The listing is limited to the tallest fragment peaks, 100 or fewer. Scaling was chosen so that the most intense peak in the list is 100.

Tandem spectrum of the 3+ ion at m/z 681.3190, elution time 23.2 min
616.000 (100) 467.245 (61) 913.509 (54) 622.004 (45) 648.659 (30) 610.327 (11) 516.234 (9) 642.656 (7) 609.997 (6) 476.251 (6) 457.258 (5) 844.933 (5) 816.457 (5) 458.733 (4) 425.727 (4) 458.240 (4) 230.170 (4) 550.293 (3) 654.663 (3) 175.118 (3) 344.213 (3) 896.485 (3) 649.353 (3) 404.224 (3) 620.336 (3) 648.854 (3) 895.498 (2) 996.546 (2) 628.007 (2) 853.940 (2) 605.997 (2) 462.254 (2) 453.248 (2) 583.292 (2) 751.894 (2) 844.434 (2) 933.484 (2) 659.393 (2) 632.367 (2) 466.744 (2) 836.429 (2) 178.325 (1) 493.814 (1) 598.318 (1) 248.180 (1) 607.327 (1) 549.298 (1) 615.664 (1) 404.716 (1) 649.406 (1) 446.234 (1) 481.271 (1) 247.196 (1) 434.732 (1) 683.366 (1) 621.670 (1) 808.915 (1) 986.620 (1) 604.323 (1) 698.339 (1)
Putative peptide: [+229.1629]-NHS[+79.9663]GSRT[+79.9663]PPVALSSSR [95%]
Formula: C75[13C]4H135N26[15N]O32P2
Precursor mass error: +0.3 ppm
Matched intensity: 32%
Bond coverage: 7 of 15
Species: Mus musculus
Stretches of unproven order: S3-T7, P9-V10, L12-S15
Marked peaks: 175.118 y_1 | 549.298 y_5 | 620.336 y_6 | 816.457 y_8 | 913.509 y_9 | 457.258 y_9 2+ | 344.213 b_1 | 481.271 b_2 | 895.498 y_9-H2O | 896.485 y_9-NH3 | 996.546 y_10-H3PO4 | 648.854 y_13-H3PO4 2+ | 550.293 b_3-H3PO4 | 425.727 b_6-H3PO4 2+ | 516.234 b_7-H3PO4 2+ | 698.339 b_11-H3PO4 2+ | 648.659 parent-H3PO4 3+ | 230.170 tag ion | 649.353 y_13-H3PO4 2+ isotope

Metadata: The specimen is from Mus musculus. Experimental condition: strain: C57BL/6J; material: quadriceps muscle; extract: TiO2 phosphopeptide enrichment (acetyl-lysine flow-through); sex: female; mixed groups: young, aged, aged + Corylin, pooled reference. Proteolysis was carried out with trypsin. MS used: Orbitrap Fusion Lumos.